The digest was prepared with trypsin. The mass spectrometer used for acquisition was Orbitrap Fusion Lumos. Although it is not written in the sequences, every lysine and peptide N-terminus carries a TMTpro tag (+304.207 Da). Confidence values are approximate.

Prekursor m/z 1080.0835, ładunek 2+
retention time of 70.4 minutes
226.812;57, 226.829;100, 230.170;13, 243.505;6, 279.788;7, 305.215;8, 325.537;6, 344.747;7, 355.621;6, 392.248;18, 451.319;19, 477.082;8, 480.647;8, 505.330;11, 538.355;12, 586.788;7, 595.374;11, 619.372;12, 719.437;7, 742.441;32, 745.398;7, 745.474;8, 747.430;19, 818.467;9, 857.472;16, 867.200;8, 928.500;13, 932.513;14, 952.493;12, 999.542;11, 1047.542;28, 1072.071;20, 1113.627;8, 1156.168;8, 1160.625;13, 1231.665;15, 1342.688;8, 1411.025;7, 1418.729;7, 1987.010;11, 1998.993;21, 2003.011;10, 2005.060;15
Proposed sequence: SLNQANDIAADFGSK
Match confidence: secure, 99%
Other candidates: none
Modified residues: only the fixed ones | Molecular formula: C81[13C]14H153N21[15N]4O31 | Monoisotopic mass: 2158.1515 Da | Error: +0.4 ppm | Matched intensity: 42% | Backbone bonds with an ion: 14 of 14 | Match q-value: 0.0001 | Precursor neutral mass: 2158.152 Da | Order taken from the database: none
Fragment matches: 451.319 y1 +K; 538.355 y2 +S; 595.374 y3 +G; 742.441 y4 +F; 857.472 y5 +D; 928.500 y6 +A; 999.542 y7 +A; 392.248 b1 +S; 505.330 b2 +L; 619.372 b3 +N; 747.430 b4 +Q; 818.467 b5 +A; 932.513 b6 +N; 1047.542 b7 +D; 1160.625 b8 +I; 1231.665 b9 +A; 719.437 a4; 305.215 tag ion